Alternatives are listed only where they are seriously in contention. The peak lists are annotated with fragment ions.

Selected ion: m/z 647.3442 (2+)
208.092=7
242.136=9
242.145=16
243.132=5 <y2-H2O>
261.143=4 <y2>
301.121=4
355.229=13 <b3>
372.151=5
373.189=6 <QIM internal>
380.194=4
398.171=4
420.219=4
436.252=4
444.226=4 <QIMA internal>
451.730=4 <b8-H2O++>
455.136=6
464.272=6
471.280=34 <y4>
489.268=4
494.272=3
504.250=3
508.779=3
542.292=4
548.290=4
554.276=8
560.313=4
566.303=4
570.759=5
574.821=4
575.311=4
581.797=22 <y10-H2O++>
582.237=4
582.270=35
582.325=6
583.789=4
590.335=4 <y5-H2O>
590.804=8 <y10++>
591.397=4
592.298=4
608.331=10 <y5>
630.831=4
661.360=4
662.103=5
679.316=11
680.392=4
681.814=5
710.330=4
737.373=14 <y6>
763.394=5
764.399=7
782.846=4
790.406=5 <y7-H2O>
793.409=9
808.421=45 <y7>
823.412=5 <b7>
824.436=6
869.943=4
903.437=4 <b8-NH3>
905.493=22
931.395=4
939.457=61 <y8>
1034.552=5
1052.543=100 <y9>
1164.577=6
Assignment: LQIMAEHPLLE
P(correct): 99%
Other contenders: none found
PTMs: none
Mass error: -4.6 ppm
Matched intensity: 55%
Bond coverage: 8 of 10
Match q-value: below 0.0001
From protein: Ribosome maturation factor RimP (rimP, B8GX01)
Protein's organism: Caulobacter vibrioides
Neutral mass: 1292.674 Da
Specificity: one end was not made by the enzyme

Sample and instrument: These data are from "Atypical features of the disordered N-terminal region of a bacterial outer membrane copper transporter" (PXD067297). The sample was sourced from Caulobacter vibrioides NA1000. Sample conditions: strain: NA1000; medium: PYE. Digest: trypsin. Spectra were acquired on timsTOF Pro.